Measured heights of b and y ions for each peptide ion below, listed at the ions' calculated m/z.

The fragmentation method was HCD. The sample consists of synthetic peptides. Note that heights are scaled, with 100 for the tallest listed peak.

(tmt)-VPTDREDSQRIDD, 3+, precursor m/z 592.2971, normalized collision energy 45
134.045	8 [y1]
249.072	11 [y2]
329.239	100 [b1]
399.737	7 [b5 2+]
426.291	3 [b2]
464.258	2 [b6 2+]
518.257	6 [y4]
521.772	37 [b7 2+]
527.339	9 [b3]
565.288	10 [b8 2+]
567.263	10 [y9 2+]
624.776	3 [y10 2+]
629.317	15 [b9 2+]
642.366	21 [b4]
646.315	4 [y5]
723.826	11 [y12 2+]
733.348	37 [y6]
848.374	12 [y7]
977.417	6 [y8]

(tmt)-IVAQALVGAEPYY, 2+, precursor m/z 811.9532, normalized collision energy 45
182.081	7 [y1]
343.254	66 [b1]
345.145	26 [y2]
442.197	7 [y3]
442.323	62 [b2]
513.360	57 [b3]
641.418	98 [b4]
712.456	100 [b5]
825.540	28 [b6]
924.608	4 [b7]
981.629	4 [b8]

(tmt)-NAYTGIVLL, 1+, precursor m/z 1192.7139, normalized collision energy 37
344.213	58 [b1]
415.250	75 [b2]
578.314	58 [b3]
679.361	34 [b4]
736.383	100 [b5]
849.467	46 [b6]
948.535	17 [b7]
1061.619	3 [b8]

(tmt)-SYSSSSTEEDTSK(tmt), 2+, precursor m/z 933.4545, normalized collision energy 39
317.202	67 [b1]
376.276	46 [y1]
463.308	40 [y2]
480.266	39 [b2]
564.355	100 [y3]
567.298	35 [b3]
654.330	26 [b4]
679.382	27 [y4]
741.362	23 [b5]
808.425	18 [y5]
828.394	16 [b6]
929.441	10 [b7]
937.468	11 [y6]
1038.515	12 [y7]
1058.484	15 [b8]
1125.547	8 [y8]
1187.526	13 [b9]
1212.579	11 [y9]
1299.611	10 [y10]
1302.553	31 [b10]
1386.643	9 [y11]
1403.601	4 [b11]
1549.707	6 [y12]

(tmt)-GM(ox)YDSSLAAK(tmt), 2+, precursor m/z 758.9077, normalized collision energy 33
287.192	15 [b1]
376.276	58 [y1]
434.227	13 [b2]
447.313	47 [y2]
518.350	43 [y3]
597.290	7 [b3]
631.434	19 [y4]
712.317	52 [b4]
718.466	25 [y5]
799.349	5 [b5]
805.498	100 [y6]
920.525	16 [y7]
999.465	8 [b7]
1070.503	13 [b8]
1083.588	14 [y8]
1141.540	9 [b9]
1230.624	2 [y9]

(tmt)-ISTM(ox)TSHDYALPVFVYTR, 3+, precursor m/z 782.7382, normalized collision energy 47
175.119	100 [y1]
276.167	23 [y2]
343.254	84 [b1]
392.721	5 [y6 2+]
430.286	61 [b2]
439.230	21 [y3]
502.258	11 [b7 2+]
531.334	96 [b3]
538.298	14 [y4]
559.771	71 [b8 2+]
641.303	12 [b9 2+]
676.821	7 [b10 2+]
678.369	30 [b4]
685.367	34 [y5]
779.417	18 [b5]
784.435	64 [y6]
866.449	23 [b6]
881.488	89 [y7]
994.572	16 [y8]
1065.609	18 [y9]
1228.672	18 [y10]
1343.699	7 [y11]

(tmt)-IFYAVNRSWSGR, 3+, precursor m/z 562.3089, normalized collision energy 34
175.119	43 [y1]
232.140	6 [y2]
319.172	18 [y3]
343.254	32 [b1]
374.696	10 [y6 2+]
431.718	4 [y7 2+]
490.323	44 [b2]
505.252	27 [y4]
516.770	9 [y9 2+]
547.321	49 [b7 2+]
590.837	15 [b8 2+]
592.284	68 [y5]
598.302	15 [y10 2+]
653.386	57 [b3]
671.836	81 [y11 2+]
683.877	21 [b9 2+]
724.423	100 [b4]
727.393	25 [b10 2+]
755.904	56 [b11 2+]
823.492	21 [b5]
937.534	6 [b6]

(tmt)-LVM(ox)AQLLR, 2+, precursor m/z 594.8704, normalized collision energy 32
175.119	100 [y1]
288.203	5 [y2]
343.254	80 [b1]
442.323	31 [b2]
529.346	43 [y4]
589.358	17 [b3]
600.383	13 [y5]
660.395	6 [b4]
747.418	10 [y6]
788.454	29 [b5]
846.487	25 [y7]
901.538	22 [b6]
1014.622	17 [b7]

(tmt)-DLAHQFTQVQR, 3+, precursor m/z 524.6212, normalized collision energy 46
175.119	25 [y1]
303.178	7 [y2]
333.692	7 [b4 2+]
345.197	74 [b1]
397.722	6 [b5 2+]
402.246	8 [y3]
458.281	78 [b2]
529.318	100 [b3]
614.333	1 [y10 2+]
631.352	15 [y5]
666.377	11 [b4]
778.421	13 [y6]
906.479	5 [y7]

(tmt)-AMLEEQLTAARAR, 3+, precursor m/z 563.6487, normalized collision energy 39
175.119	62 [y1]
246.156	12 [y2]
272.669	4 [y5 2+]
301.207	50 [b1]
323.193	8 [y6 2+]
379.735	12 [y7 2+]
432.248	62 [b2]
443.764	29 [y8 2+]
473.294	4 [y4]
508.286	21 [y9 2+]
544.331	21 [y5]
545.332	83 [b3]
572.807	4 [y10 2+]
629.349	46 [y11 2+]
645.379	42 [y6]
674.374	100 [b4]
694.869	12 [y12 2+]
722.395	12 [b11 2+]
757.914	12 [b12 2+]
803.417	50 [b5]
931.476	25 [b6]

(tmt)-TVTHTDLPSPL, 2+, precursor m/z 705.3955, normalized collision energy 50
132.102	2 [y1]
229.155	95 [y2]
316.187	5 [y3]
331.218	60 [b1]
385.224	10 [b5 2+]
430.286	61 [b2]
442.737	21 [b6 2+]
531.334	100 [b3]
668.393	11 [b4]
769.441	3 [b5]
884.468	10 [b6]

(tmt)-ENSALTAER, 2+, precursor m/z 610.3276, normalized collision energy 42
175.119	100 [y1]
304.162	6 [y2]
359.213	24 [b1]
375.199	8 [y3]
473.256	12 [b2]
476.246	7 [y4]
560.288	29 [b3]
589.330	6 [y5]
631.325	67 [b4]
660.367	8 [y6]
744.409	37 [b5]
747.400	8 [y7]
845.457	19 [b6]
861.442	23 [y8]
916.494	9 [b7]
1045.536	12 [b8]